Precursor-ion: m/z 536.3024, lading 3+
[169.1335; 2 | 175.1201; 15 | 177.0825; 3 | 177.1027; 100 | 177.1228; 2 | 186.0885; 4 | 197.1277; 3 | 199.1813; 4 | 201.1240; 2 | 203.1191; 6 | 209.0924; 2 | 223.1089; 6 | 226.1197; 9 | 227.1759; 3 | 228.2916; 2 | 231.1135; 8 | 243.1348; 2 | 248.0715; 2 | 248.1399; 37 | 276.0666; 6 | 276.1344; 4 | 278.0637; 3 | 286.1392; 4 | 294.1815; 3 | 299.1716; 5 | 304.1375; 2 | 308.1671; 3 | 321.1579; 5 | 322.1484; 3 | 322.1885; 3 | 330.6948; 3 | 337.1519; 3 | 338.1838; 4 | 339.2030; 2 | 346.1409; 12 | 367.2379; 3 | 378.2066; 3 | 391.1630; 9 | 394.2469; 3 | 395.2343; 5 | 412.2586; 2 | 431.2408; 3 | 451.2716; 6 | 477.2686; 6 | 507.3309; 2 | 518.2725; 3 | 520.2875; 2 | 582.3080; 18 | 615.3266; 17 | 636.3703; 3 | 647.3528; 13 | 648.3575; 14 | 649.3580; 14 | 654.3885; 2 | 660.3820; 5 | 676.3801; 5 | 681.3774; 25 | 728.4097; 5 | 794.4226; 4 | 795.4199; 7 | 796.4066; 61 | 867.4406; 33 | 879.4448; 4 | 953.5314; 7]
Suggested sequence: QGIILEPQLPSHFK [99%]
Precursor error: -1.6 ppm; Cleavages seen: 9 of 13; From protein: KETTIN (Bmkettin, Q8T103); Observed mass: 1605.885 Da; Order not shown by the fragments: Q1-G2, L5-E6, P7-Q8, F13-K14
Fragment matches:
* 186.0885 = b2
* 294.1815 = y2
* 299.1716 = b3
* 308.1671 = y5²⁺
* 394.2469 = b4-H2O
* 395.2343 = b4-NH3
* 412.2586 = b4
* 431.2408 = y3
* 477.2686 = y8²⁺
* 507.3309 = b5-H2O
* 518.2725 = y4
* 615.3266 = y5
* 636.3703 = b6-H2O
* 648.3575 = b12-H2O²⁺
* 654.3885 = b6
* 728.4097 = y6
* 953.5314 = y8

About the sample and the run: Sample from Bombyx mori. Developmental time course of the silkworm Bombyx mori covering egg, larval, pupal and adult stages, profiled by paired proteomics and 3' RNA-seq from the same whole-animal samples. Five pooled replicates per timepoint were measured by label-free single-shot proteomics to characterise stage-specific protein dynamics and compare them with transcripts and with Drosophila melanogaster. Sample details: material: whole animal; time: pupa, day 3 post-pupation; stage: pupa. The digest was prepared with trypsin. Fragmentation by HCD; spectra measured on Orbitrap Exploris 480.